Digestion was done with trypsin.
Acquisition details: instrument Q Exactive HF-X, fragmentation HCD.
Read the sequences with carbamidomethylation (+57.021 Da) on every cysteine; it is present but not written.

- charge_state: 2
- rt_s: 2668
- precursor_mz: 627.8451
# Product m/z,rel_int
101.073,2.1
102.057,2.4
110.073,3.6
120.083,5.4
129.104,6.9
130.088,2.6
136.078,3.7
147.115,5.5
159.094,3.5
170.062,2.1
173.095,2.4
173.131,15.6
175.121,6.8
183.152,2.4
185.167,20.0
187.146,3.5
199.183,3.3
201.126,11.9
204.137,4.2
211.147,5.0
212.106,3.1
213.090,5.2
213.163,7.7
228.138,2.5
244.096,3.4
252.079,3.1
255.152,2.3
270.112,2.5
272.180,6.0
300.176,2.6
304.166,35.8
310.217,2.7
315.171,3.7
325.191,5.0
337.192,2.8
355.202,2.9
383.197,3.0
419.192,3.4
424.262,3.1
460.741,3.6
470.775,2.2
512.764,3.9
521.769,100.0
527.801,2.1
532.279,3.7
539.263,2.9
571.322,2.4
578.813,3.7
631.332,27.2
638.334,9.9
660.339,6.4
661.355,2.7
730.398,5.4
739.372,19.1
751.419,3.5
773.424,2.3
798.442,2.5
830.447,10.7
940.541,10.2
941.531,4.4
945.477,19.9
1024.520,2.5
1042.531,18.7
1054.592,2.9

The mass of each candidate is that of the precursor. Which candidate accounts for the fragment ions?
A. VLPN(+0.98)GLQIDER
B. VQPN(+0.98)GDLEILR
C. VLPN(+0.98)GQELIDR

A; VLPN(+0.98)GLQIDER. Matched b and y ions by option: 12 for A, 3 for B and 9 for C.

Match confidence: 0.99
Interpreted peaks: 101.073 imm. Q | 102.057 imm. E | 175.121 y1 | 183.152 LP-CO internal | 185.167 a2 | 211.147 LP internal | 213.090 PN(+0.98) internal | 213.163 b2 | 270.112 PN(+0.98)G internal | 304.166 y2 | 310.217 b3 | 383.197 LPN(+0.98)G internal | 419.192 y3 | 512.764 y9-H2O^2 | 521.769 y9^2 | 532.279 y4 | 660.339 y5 | 773.424 y6 | 830.447 y7 | 945.477 y8 | 1024.520 y9-H2O | 1042.531 y9